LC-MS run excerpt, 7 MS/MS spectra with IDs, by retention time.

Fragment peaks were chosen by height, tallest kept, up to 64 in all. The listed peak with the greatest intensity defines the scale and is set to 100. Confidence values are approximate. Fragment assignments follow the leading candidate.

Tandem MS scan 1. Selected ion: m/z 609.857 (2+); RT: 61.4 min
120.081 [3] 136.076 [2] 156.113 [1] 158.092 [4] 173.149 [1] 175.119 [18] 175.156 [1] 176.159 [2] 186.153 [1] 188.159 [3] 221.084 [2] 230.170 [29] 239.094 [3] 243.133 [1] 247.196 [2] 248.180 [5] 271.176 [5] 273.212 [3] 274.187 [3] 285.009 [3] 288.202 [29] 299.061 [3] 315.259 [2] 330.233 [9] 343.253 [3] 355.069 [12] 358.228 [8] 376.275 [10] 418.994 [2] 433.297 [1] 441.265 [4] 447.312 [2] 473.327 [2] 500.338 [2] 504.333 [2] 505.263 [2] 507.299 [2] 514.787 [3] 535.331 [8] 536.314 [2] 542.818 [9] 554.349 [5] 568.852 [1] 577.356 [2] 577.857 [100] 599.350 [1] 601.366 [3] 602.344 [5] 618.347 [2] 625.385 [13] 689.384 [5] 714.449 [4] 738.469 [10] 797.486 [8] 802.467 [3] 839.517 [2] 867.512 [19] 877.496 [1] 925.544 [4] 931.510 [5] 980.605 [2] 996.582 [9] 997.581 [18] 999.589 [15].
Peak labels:
- y1 +R, 175.119
- y2 +L, 288.202
- y5 +ALE, 601.366
- y6 +L, 714.449
- b1 +[+229.1629]-Q, 358.228
- b2 +M[+15.9949], 505.263
- b3 +L, 618.347
- b4 +A, 689.384
- b5 +L, 802.467
- b6 +E, 931.510
- y1-NH3, 158.092
- y2-NH3, 271.176
- y7-CH4SO, 797.486
- b2-CH4SO, 441.265
- b3-CH4SO, 554.349
- b4-CH4SO, 625.385
- b5-CH4SO, 738.469
- b6-CH4SO, 867.512
- a1, 330.233
- parent-CH4SO 2+, 577.857
- intact tag, 230.170
Top hit: [+229.1629]-QM[+15.9949]LALELR
Confidence: very strong, 99%
Matched intensity: 64%
Neutral mass: 1217.699 Da
Order not fixed by the main ion series: none

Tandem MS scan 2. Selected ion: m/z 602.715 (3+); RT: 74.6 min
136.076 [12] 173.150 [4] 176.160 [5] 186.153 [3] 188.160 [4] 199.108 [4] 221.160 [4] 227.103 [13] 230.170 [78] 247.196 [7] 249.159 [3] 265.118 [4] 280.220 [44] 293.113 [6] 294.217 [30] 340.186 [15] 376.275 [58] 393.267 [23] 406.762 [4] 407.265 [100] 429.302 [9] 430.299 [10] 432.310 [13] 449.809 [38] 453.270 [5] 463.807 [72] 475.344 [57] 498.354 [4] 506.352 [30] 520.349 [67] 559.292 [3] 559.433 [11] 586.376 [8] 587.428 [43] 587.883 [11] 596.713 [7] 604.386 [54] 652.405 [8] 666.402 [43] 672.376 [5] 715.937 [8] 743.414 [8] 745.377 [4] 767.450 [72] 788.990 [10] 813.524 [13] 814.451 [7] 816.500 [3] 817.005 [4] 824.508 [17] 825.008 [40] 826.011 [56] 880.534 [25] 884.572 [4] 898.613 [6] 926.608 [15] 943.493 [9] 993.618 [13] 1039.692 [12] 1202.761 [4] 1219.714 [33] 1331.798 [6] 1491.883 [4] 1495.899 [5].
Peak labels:
- y1 +K[+229.1629], 376.275
- y2 +V, 475.344
- y3 +E, 604.386
- y4 +Y, 767.450
- y5 +L, 880.534
- y6 +L, 993.618
- y8 +PE, 1219.714
- b1 +[+229.1629]-K[+229.1629], 587.428
- b1 2+, 294.217
- b3 +PE, 813.524
- b3 2+, 407.265
- b4 +L, 926.608
- b4 2+, 463.807
- b5 +L, 1039.692
- b5 2+, 520.349
- b6 +Y, 1202.761
- b7 +E, 1331.798
- b7 2+, 666.402
- b8 2+ +V, 715.937
- y3-H2O, 586.376
- a1, 559.433
- a4, 898.613
- parent-H2O 3+, 596.713
- internal-PE-CO, 199.108
- internal-PE, 227.103
- internal-YE-CO, 265.118
- internal-YE, 293.113
- internal-PEL, 340.186
- internal-PELL, 453.270
- internal-PELLYE, 745.377
- Imm-Y, 136.076
- intact tag, 230.170
Top hit: [+229.1629]-K[+229.1629]PELLYEVK[+229.1629]
Confidence: very strong, 99%
Matched intensity: 69%
Neutral mass: 1805.123 Da
Order not fixed by the main ion series: P2-E3

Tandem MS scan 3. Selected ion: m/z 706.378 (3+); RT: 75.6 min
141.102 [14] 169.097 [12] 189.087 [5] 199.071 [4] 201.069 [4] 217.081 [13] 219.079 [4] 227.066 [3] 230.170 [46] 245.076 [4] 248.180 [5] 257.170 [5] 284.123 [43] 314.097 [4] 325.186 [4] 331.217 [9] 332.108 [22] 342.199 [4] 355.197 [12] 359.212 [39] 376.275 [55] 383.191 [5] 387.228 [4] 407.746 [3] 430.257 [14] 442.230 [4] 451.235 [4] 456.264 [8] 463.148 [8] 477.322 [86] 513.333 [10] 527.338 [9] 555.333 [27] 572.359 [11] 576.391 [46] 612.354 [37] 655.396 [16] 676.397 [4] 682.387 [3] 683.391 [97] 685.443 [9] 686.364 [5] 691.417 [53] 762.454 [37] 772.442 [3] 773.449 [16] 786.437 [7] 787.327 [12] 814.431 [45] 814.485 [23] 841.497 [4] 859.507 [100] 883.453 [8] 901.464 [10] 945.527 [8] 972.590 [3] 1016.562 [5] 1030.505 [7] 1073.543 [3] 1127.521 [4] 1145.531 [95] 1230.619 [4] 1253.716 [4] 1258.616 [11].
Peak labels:
- y1 +K[+229.1629], 376.275
- y2 +T, 477.322
- y3 +V, 576.391
- y4 +D, 691.417
- y5 +A, 762.454
- y6 +P, 859.507
- y6 2+, 430.257
- y7 +L, 972.590
- b1 +[+229.1629]-E, 359.212
- b2 +P, 456.264
- b3 +V, 555.333
- b4 +G, 612.354
- b5 +A, 683.391
- b6 +M, 814.431
- b7 +S, 901.464
- b8 +E, 1030.505
- b9 +D, 1145.531
- b10 +L, 1258.616
- y6-H2O, 841.497
- b7-H2O, 883.453
- b9-H2O, 1127.521
- a1, 331.217
- a3, 527.338
- a5, 655.396
- a6, 786.437
- a10, 1230.619
- internal-PA-CO, 141.102
- internal-PA, 169.097
- internal-SE-CO, 189.087
- internal-SE-H2O, 199.071
- internal-MS-H2O, 201.069
- internal-SE, 217.081
- internal-MS, 219.079
- internal-ED-H2O, 227.066
- internal-ED, 245.076
- internal-PAD, 284.123
- internal-SED-H2O, 314.097
- internal-PVGA, 325.186
- internal-SED, 332.108
- internal-PADV, 383.191
- internal-MSED, 463.148
- intact tag, 230.170
Top hit: [+229.1629]-EPVGAMSEDLPADVTK[+229.1629]
Confidence: very strong, 99%
Matched intensity: 87%
Neutral mass: 2116.112 Da
Order not fixed by the main ion series: none

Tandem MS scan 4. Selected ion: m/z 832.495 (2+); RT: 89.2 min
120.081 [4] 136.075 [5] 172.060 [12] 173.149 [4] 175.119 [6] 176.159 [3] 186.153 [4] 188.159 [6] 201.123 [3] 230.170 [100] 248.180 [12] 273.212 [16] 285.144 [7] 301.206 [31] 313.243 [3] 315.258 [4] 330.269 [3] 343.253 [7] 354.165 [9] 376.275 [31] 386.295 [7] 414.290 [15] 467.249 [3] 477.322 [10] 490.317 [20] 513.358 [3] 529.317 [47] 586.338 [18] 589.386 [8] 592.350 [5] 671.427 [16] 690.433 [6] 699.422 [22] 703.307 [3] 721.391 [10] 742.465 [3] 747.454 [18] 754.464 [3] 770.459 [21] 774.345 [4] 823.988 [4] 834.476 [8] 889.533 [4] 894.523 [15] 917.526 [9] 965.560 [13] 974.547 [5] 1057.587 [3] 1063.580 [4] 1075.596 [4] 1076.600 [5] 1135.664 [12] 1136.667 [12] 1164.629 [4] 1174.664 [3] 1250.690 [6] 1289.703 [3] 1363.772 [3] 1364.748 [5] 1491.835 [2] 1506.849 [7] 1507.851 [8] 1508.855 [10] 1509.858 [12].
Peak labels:
- y1 +K[+229.1629], 376.275
- y2 +N, 490.317
- y3 +V, 589.386
- y4 +T, 690.433
- y5 +G, 747.454
- y6 +F, 894.523
- y7 +A, 965.560
- y9 +GL, 1135.664
- y10 +D, 1250.690
- y11 +I, 1363.772
- b1 +[+229.1629]-A, 301.206
- b2 +I, 414.290
- b3 +D, 529.317
- b4 +G, 586.338
- b5 +L, 699.422
- b6 +A, 770.459
- b7 +F, 917.526
- b8 +G, 974.547
- b9 +T, 1075.596
- b10 +V, 1174.664
- b9-H2O, 1057.587
- a1, 273.212
- a2, 386.295
- a5, 671.427
- a6, 742.465
- a7, 889.533
- internal-TV, 201.123
- Imm-F, 120.081
- intact tag, 230.170
- b9 iso1, 1076.600
- y9 iso1, 1136.667
Top hit: [+229.1629]-AIDGLAFGTVNK[+229.1629]
Confidence: very strong, 99%
Matched intensity: 72%
Neutral mass: 1662.975 Da
Order not fixed by the main ion series: none

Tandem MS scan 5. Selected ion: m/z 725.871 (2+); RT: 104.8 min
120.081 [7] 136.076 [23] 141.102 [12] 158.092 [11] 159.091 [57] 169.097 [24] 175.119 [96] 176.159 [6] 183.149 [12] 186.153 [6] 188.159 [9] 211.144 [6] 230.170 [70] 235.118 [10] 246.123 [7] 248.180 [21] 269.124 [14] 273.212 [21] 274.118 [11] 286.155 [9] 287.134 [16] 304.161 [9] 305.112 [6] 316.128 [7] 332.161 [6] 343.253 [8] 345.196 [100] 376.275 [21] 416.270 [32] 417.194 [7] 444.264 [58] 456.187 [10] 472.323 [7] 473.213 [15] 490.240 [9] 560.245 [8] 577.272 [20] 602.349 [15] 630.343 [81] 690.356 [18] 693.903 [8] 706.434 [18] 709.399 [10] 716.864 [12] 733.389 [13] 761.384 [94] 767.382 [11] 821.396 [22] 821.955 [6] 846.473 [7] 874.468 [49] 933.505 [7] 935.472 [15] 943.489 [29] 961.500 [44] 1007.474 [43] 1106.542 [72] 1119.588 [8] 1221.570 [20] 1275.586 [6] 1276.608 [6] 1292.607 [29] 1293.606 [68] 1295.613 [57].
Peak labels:
- y1 +R, 175.119
- y2 +E, 304.161
- y3 +W, 490.240
- y4 +S, 577.272
- y5 +L, 690.356
- y6 +M, 821.396
- y7 +W, 1007.474
- y8 +V, 1106.542
- b1 +[+229.1629]-D, 345.196
- b2 +V, 444.264
- b3 +W, 630.343
- b4 +M, 761.384
- b5 +L, 874.468
- b6 +S, 961.500
- y1-NH3, 158.092
- y2-NH3, 287.134
- y3-NH3, 473.213
- y4-NH3, 560.245
- b6-H2O, 943.489
- a2, 416.270
- a3, 602.349
- a4, 733.389
- a5, 846.473
- a6, 933.505
- parent-H2O 2+, 716.864
- internal-SW-CO, 246.123
- internal-SW, 274.118
- internal-VW, 286.155
- internal-WE, 316.128
- internal-MLS, 332.161
- internal-VWM, 417.194
- Imm-W, 159.091
- intact tag, 230.170
Top hit: [+229.1629]-DVWMLSWER
Confidence: very strong, 99%
Matched intensity: 68%
Neutral mass: 1449.727 Da
Order not fixed by the main ion series: none

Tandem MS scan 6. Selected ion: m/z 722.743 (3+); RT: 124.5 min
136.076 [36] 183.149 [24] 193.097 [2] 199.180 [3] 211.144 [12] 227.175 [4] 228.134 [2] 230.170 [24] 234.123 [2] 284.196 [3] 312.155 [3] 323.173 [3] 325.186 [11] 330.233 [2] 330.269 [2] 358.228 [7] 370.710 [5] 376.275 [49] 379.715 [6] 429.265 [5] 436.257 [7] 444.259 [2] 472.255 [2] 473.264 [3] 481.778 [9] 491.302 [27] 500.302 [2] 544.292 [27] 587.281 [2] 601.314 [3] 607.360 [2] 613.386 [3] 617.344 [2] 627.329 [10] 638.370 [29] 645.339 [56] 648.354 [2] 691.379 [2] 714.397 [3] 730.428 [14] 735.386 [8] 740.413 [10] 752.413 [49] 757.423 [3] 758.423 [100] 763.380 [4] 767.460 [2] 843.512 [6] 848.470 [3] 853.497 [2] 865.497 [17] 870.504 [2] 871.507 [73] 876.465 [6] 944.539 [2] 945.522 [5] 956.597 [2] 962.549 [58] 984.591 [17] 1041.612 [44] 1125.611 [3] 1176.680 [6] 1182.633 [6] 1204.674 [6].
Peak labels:
- y1 +K[+229.1629], 376.275
- y2 +D, 491.302
- y3 +F, 638.370
- y4 +N, 752.413
- y5 +L, 865.497
- y6 +P, 962.549
- y6 2+, 481.778
- y7 +Y, 1125.611
- y8 +G, 1182.633
- b1 +[+229.1629]-Q, 358.228
- b2 +A, 429.265
- b3 +D, 544.292
- b4 +T, 645.339
- b5 +I, 758.423
- b6 +L, 871.507
- b7 +L, 984.591
- b8 +G, 1041.612
- b9 +Y, 1204.674
- y4-NH3, 735.386
- y5-NH3, 848.470
- y6-H2O, 944.539
- y6-NH3, 945.522
- y6-NH3 2+, 473.264
- b4-H2O, 627.329
- b5-H2O, 740.413
- b6-H2O, 853.497
- a1, 330.233
- a4, 617.344
- a5, 730.428
- a6, 843.512
- a7, 956.597
- a9, 1176.680
- internal-PL-CO, 183.149
- internal-IL-CO, 199.180
- internal-PL, 211.144
- internal-IL, 227.175
- internal-LN, 228.134
- internal-LLG, 284.196
- internal-PLN, 325.186
- internal-PLNF, 472.255
- internal-PLNFD, 587.281
- Imm-Y, 136.076
- intact tag, 230.170
Top hit: [+229.1629]-QADTILLGYPLNFDK[+229.1629]
Confidence: very strong, 99%
Matched intensity: 92%
Neutral mass: 2165.207 Da
Order not fixed by the main ion series: none

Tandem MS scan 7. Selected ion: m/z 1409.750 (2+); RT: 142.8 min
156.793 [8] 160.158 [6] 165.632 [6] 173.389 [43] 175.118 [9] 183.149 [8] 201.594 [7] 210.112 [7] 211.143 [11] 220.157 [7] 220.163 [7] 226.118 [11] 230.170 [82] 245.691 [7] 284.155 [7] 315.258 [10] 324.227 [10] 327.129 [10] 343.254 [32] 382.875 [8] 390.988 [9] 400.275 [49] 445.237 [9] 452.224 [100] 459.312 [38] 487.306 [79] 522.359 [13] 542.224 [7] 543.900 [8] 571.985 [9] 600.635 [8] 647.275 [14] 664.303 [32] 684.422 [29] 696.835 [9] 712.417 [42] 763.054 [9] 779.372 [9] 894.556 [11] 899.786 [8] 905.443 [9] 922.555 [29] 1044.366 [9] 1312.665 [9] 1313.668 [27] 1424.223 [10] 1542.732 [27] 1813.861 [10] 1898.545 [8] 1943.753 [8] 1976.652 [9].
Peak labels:
- y1 +R, 175.118
- y3 +NY, 452.224
- y5 +PD, 664.303
- y8 +AGL, 905.443
- y11 +IFF, 1312.665
- b1 +[+229.1629]-L, 343.254
- b2 +G, 400.275
- b3 +S, 487.306
- b5 +PQ, 712.417
- b7 +PL, 922.555
- y5-NH3, 647.275
- a1, 315.258
- a3, 459.312
- a5, 684.422
- a7, 894.556
- internal-PL-CO, 183.149
- internal-PL, 211.143
- internal-PQ, 226.118
- internal-PLI, 324.227
- internal-PDN, 327.129
- intact tag, 230.170
Top hit: [+229.1629]-LGSPQPLILEGGDIFFAGLPDNYR
Confidence: strong, 90%
Matched intensity: 66%
Neutral mass: 2817.485 Da
Order not fixed by the main ion series: P4-Q5, P6-L7, I8-D13, I14-F16, A17-L19, P20-D21, N22-Y23

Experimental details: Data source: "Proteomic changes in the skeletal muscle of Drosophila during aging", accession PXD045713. Sample organism: Drosophila melanogaster. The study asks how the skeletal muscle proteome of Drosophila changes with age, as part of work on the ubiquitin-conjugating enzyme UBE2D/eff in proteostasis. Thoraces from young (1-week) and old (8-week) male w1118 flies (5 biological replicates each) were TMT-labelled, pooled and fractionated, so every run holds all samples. Sample details: run type: fraction series; strain: w1118; material: thorax (skeletal muscle), male; mixed conditions: age 1 week and 8 weeks; fraction: 1. The protein sample was treated with trypsin for digestion. Instrument = Orbitrap Fusion; fragmentation = HCD.